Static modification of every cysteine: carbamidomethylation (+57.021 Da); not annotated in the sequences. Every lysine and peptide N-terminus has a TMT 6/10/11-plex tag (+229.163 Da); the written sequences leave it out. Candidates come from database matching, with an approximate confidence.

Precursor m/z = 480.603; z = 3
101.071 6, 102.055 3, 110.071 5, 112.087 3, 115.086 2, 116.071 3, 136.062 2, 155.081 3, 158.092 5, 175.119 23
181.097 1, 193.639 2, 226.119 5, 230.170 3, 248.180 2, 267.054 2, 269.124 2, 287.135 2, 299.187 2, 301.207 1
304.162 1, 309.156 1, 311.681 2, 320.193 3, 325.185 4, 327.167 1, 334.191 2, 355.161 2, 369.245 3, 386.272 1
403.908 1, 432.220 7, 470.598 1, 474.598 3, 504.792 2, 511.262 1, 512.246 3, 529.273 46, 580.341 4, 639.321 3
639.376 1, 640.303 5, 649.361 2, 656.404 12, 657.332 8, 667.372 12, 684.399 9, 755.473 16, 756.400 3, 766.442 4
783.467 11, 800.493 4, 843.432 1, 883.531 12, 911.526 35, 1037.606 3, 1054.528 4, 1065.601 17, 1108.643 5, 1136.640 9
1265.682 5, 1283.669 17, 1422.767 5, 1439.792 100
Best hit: RPNSVQPGAER, 0.99
Modifications: only the fixed ones; Molecular formula: C57[13C]4H103N20[15N]O19; Monoisotopic mass: 1438.7844 Da; Explained intensity: 86%; Bonds covered: 9 of 10; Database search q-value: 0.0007; Observed mass: 1438.787 Da
Annotated peaks:
| m/z | ion |
|---|---|
| 101.071 | immonium Q |
| 102.055 | immonium E |
| 112.087 | immonium R-NH3 |
| 155.081 | internal PG |
| 158.092 | y1-NH3 |
| 175.119 | y1 |
| 193.639 | b1 2+ |
| 226.119 | internal QP |
| 230.170 | whole tag |
| 287.135 | y2-NH3 |
| 299.187 | b3 2+ |
| 304.162 | y2 |
| 325.185 | internal VQP |
| 334.191 | b4-NH3 2+ |
| 355.161 | internal PGAE |
| 386.272 | b1 |
| 432.220 | y4 |
| 474.598 | precursor-H2O 3+ |
| 504.792 | b7 2+ |
| 511.262 | y5-H2O |
| 512.246 | y5-NH3 |
| 529.273 | y5 |
| 580.341 | b3-NH3 |
| 639.321 | y6-H2O |
| 640.303 | y6-NH3 |
| 656.404 | a4 |
| 657.332 | y6 |
| 667.372 | b4-NH3 |
| 684.399 | b4 |
| 755.473 | a5 |
| 756.400 | y7 |
| 766.442 | b5-NH3 |
| 783.467 | b5 |
| 843.432 | y8 |
| 883.531 | a6 |
| 911.526 | b6 |
| 1037.606 | a8 |
| 1054.528 | y10 |
| 1065.601 | b8 |
| 1108.643 | a9 |
| 1136.640 | b9 |
| 1265.682 | b10 |
| 1439.792 | precursor |

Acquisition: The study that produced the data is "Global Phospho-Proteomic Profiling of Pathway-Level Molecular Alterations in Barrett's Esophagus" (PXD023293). The sample was prepared from Homo sapiens. Protease used: trypsin. Which instrument? Q Exactive HF-X. The peak lists were processed by MaxQuant, which moves fragments of known charge to their 1+ m/z.